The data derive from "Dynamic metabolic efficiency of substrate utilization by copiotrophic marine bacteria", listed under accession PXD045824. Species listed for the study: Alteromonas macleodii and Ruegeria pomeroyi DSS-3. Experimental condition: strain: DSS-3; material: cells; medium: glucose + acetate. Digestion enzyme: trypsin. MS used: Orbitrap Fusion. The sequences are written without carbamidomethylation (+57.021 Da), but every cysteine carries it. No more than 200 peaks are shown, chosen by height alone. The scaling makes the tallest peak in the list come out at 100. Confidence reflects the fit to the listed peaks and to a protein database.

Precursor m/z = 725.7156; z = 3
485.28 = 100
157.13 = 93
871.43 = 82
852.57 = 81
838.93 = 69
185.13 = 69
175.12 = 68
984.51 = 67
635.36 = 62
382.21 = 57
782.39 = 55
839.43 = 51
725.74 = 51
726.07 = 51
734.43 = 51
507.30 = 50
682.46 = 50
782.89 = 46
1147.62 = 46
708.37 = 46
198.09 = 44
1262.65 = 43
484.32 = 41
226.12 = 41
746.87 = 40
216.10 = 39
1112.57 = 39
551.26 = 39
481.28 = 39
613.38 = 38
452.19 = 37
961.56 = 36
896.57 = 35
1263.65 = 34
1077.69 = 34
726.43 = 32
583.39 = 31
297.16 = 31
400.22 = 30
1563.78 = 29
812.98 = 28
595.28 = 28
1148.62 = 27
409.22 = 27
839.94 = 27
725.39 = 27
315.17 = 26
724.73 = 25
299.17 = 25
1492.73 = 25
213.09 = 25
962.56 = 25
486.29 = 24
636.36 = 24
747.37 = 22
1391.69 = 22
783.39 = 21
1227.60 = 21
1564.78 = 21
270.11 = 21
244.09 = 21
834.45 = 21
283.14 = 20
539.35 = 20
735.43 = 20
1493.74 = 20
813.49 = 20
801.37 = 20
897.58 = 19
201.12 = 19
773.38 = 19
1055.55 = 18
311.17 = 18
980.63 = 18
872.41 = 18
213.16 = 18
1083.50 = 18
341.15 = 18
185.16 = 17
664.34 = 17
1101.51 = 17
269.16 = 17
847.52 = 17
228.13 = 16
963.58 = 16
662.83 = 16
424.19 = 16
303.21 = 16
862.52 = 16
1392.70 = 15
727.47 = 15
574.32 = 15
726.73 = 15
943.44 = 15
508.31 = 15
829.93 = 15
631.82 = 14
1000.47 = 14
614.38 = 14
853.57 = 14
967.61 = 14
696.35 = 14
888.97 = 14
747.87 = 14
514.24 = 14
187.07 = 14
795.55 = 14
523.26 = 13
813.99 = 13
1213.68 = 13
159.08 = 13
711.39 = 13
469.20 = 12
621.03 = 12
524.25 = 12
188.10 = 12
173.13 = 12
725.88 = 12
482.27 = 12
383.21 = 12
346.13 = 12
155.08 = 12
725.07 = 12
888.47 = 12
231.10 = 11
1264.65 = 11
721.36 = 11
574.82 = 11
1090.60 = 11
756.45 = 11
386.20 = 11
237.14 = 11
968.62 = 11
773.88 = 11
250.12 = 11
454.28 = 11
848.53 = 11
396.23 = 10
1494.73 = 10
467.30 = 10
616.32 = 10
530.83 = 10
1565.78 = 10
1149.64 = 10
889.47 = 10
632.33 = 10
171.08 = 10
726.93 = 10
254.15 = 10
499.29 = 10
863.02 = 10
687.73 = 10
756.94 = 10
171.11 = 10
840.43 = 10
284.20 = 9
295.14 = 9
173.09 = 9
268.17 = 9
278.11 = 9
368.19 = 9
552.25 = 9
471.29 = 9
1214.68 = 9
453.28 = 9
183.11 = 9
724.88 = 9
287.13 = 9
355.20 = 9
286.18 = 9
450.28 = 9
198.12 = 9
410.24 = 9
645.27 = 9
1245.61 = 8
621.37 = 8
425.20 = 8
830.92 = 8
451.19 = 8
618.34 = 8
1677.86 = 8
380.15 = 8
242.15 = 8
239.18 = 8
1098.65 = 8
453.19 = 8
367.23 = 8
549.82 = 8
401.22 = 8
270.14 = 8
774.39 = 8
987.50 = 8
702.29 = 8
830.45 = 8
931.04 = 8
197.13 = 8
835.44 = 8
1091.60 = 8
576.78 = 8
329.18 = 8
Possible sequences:
  ALNTVIATEDGENLVQGFKR - 99%
Modifications: none | Calculated mass: 2174.1331 Da | Explained intensity: 41% | Observed mass: 2174.125 Da | Stretches of unproven order: A1-L2
Ions assigned: a2 (157.13); y1 (175.12); b2 (185.13); internal-IAT-H2O (268.17); internal-VIA (284.20); internal-IAT (286.18); internal-NTV-H2O (297.16); b3 (299.17); y2 (303.21); internal-LNT-H2O (311.17); internal-NTV (315.17); internal-LNT (329.18); internal-TED (346.13); b4-H2O (382.21); b4-H2O iso1 (383.21); b4 (400.22); b4 iso1 (401.22); y3 (450.28); a5 (471.29); y8++ (481.28); b5 (499.29); y4 (507.30); y4 iso1 (508.31); y10++ (574.32); y10++ iso1 (574.82); y11++ (631.82); y5 (635.36); y5 iso1 (636.36); y18+++ (664.34); y12++ (696.35); y6 (734.43); y6 iso1 (735.43); y13++ (746.87); y13++ iso1 (747.37); y13++ iso2 (747.87); y14-H2O++ (773.38); y14-H2O++ iso1 (773.88); y14-H2O++ iso2 (774.39); y14++ (782.39); y14++ iso1 (782.89); y14++ iso2 (783.39); y15-H2O++ (829.93); y15++ (838.93); y15++ iso1 (839.43); y7 (847.52); y7 iso1 (848.53); y16++ (888.47); y16++ iso1 (888.97); y16++ iso2 (889.47); y8 (961.56); y8 iso1 (962.56); y18-NH3++ (987.50); y9 (1090.60); y9 iso1 (1091.60); y10 (1147.62); y10 iso1 (1148.62); y11-NH3 (1245.61); y11 (1262.65); y11 iso1 (1263.65); y11 iso2 (1264.65); y12 (1391.69); y12 iso1 (1392.70); y13 (1492.73); y13 iso1 (1493.74); y13 iso2 (1494.73); y14 (1563.78); y14 iso1 (1564.78); y14 iso2 (1565.78)